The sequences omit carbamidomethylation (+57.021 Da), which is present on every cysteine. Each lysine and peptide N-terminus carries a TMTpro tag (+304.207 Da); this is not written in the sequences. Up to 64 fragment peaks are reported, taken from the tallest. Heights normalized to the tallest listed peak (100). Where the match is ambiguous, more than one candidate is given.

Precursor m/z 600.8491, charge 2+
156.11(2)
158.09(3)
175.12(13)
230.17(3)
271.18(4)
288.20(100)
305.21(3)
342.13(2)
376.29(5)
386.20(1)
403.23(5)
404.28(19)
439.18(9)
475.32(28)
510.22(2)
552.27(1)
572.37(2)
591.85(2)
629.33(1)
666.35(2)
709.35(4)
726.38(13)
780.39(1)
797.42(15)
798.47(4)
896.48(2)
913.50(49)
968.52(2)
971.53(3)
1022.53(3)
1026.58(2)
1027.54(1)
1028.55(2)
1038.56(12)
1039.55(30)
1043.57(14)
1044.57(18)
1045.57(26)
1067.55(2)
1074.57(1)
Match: VAPPEDLR
Est. probability: 0.99
Modified residues: only the fixed ones
Chemical formula: C47[13C]7H90N12[15N]2O16
Calculated monoisotopic mass: 1199.6835 Da
Precursor mass error: +0.1 ppm
Intensity explained: 70%
Bonds covered: 6 of 7
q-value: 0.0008
Precursor neutral mass: 1199.684 Da
Cleavage: one end was not made by the enzyme
Residues the ladder does not order: P4-E5
Peak labels: 158.09 -> y(1)-NH3; 175.12 -> y(1); 271.18 -> y(2)-NH3; 288.20 -> y(2); 305.21 -> whole tag; 342.13 -> PED internal; 376.29 -> a(1); 386.20 -> y(3)-NH3; 403.23 -> y(3); 404.28 -> b(1); 439.18 -> PPED internal; 475.32 -> b(2); 552.27 -> PPEDL internal; 572.37 -> b(3); 591.85 -> prec-H2O++; 629.33 -> y(5); 709.35 -> y(6)-NH3; 726.38 -> y(6); 780.39 -> y(7)-NH3; 797.42 -> y(7); 798.47 -> b(5); 913.50 -> b(6); 1026.58 -> b(7)

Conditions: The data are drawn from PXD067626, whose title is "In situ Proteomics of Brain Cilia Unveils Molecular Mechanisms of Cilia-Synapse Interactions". Origin (species): Mus musculus. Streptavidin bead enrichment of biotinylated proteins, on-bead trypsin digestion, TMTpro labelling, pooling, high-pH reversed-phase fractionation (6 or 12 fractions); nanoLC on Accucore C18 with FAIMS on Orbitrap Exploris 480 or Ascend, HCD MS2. Sample details: extract: streptavidin-enriched biotinylated proteins; fraction: fraction 3. Proteolysis: trypsin. Fragmentation type: HCD.